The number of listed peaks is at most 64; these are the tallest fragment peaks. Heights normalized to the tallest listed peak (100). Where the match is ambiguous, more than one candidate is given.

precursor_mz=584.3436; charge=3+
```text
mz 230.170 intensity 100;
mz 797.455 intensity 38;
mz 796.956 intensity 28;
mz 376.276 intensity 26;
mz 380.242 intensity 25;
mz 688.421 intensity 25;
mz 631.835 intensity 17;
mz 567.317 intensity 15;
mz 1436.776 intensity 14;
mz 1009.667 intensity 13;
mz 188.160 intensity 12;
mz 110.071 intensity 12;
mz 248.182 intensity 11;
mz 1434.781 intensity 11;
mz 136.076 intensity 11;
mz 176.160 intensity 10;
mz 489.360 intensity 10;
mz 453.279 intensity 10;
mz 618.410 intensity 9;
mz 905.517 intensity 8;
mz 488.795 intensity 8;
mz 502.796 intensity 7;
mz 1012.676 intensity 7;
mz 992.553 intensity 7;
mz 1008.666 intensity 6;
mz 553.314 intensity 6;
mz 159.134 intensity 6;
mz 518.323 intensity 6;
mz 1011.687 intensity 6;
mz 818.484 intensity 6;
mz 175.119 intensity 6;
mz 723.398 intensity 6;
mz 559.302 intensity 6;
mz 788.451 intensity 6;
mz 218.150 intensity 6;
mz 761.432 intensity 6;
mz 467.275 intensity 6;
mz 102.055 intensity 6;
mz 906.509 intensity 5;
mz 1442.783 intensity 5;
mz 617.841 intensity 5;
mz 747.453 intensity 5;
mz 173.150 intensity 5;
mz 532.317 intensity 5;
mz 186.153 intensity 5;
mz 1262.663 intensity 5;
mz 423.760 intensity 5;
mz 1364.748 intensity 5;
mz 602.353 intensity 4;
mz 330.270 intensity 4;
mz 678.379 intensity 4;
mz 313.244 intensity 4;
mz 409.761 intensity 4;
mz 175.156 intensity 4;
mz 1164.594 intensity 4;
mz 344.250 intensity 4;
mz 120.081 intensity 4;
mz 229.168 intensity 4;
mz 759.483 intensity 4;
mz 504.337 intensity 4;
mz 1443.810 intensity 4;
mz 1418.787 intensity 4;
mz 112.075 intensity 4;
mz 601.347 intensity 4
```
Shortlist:
- [TMT6plex]-K[TMT6plex]GDSSAEELK[TMT6plex] - near certain
Precursor error: +0.5 ppm
Matched intensity: 42%
Observed mass: 1750.009 Da
Order not shown by the fragments: G2-D3
Marked peaks:
102.055  immonium E
230.170  intact tag
376.276  y1
380.242  b3++
423.760  b4++
467.275  b5++
489.360  y2
502.796  b6++
567.317  b7++
618.410  y3
631.835  b8++
747.453  y4
759.483  b3
818.484  y5
905.517  y6
992.553  y7
1164.594  y9
1262.663  b8

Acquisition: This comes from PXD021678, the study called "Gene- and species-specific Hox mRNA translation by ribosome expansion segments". Source organism: Mus musculus. The study asks how a stem-loop in the 5' UTR of mouse Hoxa9 mRNA recruits ribosomes through rRNA expansion segment ES9S. RNA-protein complexes were pulled down with 4xS1m-aptamer fusion RNAs (Hoxa9 elements P3 and P4 in C3H/10T1/2 cell lysate; Hoxa9 IRES180 and an unrelated viral IRES in E11.5 embryo lysate) against an aptamer-only control, and quantified by TMT 6plex. The sample: strain: C3H/10T1/2; material: cell lysate; extract: 4xS1m aptamer RNA pulldown, RNase A eluate. Protease: trypsin. Spectra were recorded on LTQ Orbitrap Elite using HCD fragmentation.